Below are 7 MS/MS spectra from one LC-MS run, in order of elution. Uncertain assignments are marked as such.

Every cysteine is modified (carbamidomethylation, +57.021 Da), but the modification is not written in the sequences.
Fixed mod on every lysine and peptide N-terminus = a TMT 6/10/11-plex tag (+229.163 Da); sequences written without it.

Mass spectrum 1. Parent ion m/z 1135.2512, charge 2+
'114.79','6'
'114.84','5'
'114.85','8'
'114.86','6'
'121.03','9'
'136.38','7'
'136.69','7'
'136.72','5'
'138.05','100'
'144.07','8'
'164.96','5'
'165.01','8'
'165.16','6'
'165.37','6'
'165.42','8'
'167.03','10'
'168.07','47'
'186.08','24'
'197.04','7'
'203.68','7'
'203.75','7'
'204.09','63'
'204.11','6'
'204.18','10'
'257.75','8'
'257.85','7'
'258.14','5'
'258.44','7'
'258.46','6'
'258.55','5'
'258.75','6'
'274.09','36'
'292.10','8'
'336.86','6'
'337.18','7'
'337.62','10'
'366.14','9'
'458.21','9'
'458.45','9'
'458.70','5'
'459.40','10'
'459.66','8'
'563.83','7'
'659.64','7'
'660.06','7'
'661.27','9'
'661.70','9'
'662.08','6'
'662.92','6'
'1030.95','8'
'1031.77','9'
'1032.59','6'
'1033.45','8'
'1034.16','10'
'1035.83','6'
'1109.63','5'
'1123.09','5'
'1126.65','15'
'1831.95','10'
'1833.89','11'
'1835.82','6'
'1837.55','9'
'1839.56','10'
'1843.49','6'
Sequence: unassigned

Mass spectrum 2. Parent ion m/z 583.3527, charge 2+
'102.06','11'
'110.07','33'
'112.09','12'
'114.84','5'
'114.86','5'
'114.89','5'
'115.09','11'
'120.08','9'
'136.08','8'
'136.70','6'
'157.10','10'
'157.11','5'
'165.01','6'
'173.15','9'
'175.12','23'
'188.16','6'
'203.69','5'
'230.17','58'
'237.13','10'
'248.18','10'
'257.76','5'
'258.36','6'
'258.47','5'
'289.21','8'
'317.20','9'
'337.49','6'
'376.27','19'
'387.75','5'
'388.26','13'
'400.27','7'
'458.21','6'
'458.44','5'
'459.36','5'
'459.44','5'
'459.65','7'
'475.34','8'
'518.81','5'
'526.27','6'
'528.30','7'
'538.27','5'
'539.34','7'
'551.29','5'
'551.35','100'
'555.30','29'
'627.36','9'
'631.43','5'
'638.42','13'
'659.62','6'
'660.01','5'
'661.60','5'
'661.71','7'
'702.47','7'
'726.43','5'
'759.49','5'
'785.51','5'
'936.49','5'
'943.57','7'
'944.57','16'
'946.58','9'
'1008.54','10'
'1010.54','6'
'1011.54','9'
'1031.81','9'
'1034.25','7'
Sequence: SM[Oxidation]AGVVK (0.80)
Peak assignments: 551.35 -> prec-CH4SO(2+), 230.17 -> cleaved tag, 376.27 -> y1, 317.20 -> b1, 627.36 -> b5-CH4SO, 289.21 -> a1, 475.34 -> y2, 528.30 -> b4-CH4SO, 702.47 -> y5, 726.43 -> b6-CH4SO, 631.43 -> y4, 785.51 -> y6-CH4SO

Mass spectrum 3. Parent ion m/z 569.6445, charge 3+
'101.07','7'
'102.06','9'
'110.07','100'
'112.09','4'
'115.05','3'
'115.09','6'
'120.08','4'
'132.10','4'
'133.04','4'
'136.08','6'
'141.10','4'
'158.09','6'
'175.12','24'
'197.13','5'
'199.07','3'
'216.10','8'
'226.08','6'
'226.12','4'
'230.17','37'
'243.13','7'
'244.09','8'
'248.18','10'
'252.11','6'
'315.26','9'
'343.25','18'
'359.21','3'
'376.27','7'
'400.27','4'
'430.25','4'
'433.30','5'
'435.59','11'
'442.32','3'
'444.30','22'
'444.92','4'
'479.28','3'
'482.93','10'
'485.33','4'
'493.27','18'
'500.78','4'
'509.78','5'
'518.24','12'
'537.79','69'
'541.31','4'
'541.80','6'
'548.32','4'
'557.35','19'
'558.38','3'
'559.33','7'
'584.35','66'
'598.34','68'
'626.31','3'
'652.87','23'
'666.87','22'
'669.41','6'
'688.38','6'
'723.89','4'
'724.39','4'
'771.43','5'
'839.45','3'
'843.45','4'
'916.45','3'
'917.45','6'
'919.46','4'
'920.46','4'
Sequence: LTPQCRPLHNEL (0.95)
Mods: only the fixed ones | Precursor error: -1.2 ppm | Protein: N-sulfoglucosamine sulfohydrolase (Sgsh, Q9JHK6)
Peak assignments: 110.07 -> immonium H, 598.34 -> b8(2+), 230.17 -> cleaved tag, 444.30 -> b2, 666.87 -> b9(2+), 343.25 -> b1, 493.27 -> b6(2+), 315.26 -> a1, 102.06 -> immonium E, 243.13 -> y2-H2O, 101.07 -> immonium Q, 541.80 -> b7(2+), 669.41 -> b4, 132.10 -> y1, 112.09 -> immonium R-NH3, 724.39 -> b10(2+)+i, 133.04 -> immonium C(cam), 723.89 -> b10(2+)

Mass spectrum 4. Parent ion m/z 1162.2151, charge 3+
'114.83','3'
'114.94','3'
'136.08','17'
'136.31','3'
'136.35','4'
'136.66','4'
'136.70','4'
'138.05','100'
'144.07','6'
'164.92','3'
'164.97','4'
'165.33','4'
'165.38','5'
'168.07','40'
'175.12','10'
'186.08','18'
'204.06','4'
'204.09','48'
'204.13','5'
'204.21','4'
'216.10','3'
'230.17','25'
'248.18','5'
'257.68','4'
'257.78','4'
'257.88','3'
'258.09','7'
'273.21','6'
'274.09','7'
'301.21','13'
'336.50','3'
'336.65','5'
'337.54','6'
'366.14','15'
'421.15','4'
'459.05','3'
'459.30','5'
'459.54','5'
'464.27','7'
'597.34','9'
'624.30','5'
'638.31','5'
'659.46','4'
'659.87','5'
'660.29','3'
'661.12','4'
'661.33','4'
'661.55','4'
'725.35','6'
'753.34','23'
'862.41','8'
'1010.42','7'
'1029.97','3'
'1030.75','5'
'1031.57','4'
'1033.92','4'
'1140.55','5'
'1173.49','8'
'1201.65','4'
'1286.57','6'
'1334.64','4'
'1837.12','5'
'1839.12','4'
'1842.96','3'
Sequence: no peptide assigned

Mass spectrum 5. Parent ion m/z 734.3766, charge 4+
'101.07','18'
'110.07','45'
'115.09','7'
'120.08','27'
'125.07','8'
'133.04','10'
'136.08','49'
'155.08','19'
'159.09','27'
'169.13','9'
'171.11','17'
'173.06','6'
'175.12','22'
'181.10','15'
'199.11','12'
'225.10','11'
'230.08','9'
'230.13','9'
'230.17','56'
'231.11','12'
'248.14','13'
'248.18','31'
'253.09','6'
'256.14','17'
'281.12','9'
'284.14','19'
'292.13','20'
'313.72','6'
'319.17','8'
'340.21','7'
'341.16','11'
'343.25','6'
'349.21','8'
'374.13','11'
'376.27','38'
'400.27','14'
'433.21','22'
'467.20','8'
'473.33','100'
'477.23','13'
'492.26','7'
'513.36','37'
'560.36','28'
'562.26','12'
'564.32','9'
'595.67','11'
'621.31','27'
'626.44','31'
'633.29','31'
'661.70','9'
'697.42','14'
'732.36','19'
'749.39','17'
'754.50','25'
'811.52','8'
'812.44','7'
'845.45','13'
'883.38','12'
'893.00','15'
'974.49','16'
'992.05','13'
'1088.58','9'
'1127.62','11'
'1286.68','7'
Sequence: no peptide assigned

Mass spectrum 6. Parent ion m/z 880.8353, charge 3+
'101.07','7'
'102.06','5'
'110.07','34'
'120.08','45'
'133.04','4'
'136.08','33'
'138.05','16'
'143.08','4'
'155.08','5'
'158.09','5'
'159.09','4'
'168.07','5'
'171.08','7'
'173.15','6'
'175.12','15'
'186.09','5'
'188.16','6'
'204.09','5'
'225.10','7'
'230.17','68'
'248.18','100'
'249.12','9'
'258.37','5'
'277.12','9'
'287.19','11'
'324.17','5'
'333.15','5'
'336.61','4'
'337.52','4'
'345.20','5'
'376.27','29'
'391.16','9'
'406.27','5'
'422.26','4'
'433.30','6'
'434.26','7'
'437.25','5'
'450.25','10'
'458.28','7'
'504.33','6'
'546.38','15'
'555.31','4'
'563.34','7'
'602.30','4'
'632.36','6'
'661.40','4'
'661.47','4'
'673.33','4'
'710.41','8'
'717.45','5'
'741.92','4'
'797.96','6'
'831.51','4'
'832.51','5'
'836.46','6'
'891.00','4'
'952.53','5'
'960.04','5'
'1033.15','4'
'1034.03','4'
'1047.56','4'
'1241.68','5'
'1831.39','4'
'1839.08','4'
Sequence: unknown

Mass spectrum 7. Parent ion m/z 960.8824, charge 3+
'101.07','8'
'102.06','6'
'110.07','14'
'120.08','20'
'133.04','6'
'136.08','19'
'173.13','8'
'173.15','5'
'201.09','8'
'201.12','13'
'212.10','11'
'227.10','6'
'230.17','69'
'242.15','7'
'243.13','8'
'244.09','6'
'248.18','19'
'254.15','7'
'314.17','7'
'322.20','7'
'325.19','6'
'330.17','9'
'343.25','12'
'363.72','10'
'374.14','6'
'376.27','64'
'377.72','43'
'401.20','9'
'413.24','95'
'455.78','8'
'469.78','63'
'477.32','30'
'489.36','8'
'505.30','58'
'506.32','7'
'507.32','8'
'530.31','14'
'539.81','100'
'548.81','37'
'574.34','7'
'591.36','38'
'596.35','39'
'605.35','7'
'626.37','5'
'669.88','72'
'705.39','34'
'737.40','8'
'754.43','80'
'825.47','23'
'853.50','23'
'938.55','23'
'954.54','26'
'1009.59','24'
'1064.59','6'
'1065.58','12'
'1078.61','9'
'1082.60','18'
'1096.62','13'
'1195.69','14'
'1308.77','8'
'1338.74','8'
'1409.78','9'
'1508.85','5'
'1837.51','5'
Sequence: AEM[Oxidation]LQALASLEAVLLQTVYNTK (0.90)
Mods: oxidation on M3 | Precursor error: +5.9 ppm | Protein: Basement membrane-specific heparan sulfate proteoglycan core protein (Hspg2, Q05793)
Peak assignments: 413.24 -> int. LEAV, 754.43 -> y4, 230.17 -> cleaved tag, 376.27 -> y1, 377.72 -> y4(2+), 591.36 -> y3, 477.32 -> y2, 954.54 -> y6, 1009.59 -> b8-CH4SO, 853.50 -> y5, 825.47 -> b6-CH4SO, 938.55 -> b7-CH4SO, 136.08 -> immonium Y, 1082.60 -> y7, 1195.69 -> y8, 1096.62 -> b9-CH4SO, 1065.58 -> y7-NH3, 401.20 -> int. ASLE, 330.17 -> int. SLE, 1409.78 -> b12-CH4SO, 1308.77 -> y9, 1338.74 -> b11-CH4SO, 737.40 -> y4-NH3, 101.07 -> immonium Q, 314.17 -> int. LEA, 574.34 -> y3-NH3, 1064.59 -> y7-H2O, 102.06 -> immonium E, 626.37 -> b4-CH4SO, 1508.85 -> b13-CH4SO

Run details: This one is from Mus musculus. Lysis in urea, Lys-C/trypsin digestion, TMT10plex labelling, pooled, basic pH reverse-phase fractionation into 18 fractions, nanoLC-MS/MS on Q Exactive Plus, data-dependent acquisition. The sample: material: primary lung fibroblasts; tmt channels: control, hypoosmotic, hyperosmotic, low temperature, high temperature (duplicates) mixed in one run. The enzyme used for digestion was trypsin. The method of fragmentation was HCD.